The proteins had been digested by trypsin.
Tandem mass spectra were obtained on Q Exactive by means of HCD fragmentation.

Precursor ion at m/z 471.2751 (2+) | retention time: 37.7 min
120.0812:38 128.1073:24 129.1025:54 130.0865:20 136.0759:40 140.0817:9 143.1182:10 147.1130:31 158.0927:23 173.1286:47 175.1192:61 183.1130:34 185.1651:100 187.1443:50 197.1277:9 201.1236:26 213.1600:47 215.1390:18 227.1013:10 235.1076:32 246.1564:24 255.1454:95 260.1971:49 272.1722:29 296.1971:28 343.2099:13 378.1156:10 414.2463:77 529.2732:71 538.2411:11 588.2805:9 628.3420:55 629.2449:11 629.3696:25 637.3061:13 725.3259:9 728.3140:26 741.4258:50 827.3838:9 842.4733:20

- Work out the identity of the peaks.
  158.0927 (y1-NH3), 173.1286 (a2), 175.1192 (y1), 183.1130 (b2-H2O), 185.1651 (int LV-CO), 187.1443 (int TL-CO), 197.1277 (int TL-H2O), 201.1236 (b2), 213.1600 (int LV), 215.1390 (int TL), 255.1454 (y2-NH3), 272.1722 (y2), 296.1971 (b3-H2O), 343.2099 (y3), 414.2463 (y4), 529.2732 (y5), 628.3420 (y6), 741.4258 (y7), 842.4733 (y8)

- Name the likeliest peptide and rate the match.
  VTLVDAAPR (firm, 99%)

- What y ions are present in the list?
  y1, y2, y3, y4, y5, y6, y7 and y8.

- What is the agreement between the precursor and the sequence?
  With a calculated m/z of 471.2744, the error comes to +1.6 ppm.

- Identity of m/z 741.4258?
  At m/z 741.4258: y7, corresponding to the last 7 residues (LVDAAPR), charge 1+.

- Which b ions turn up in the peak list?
  b2.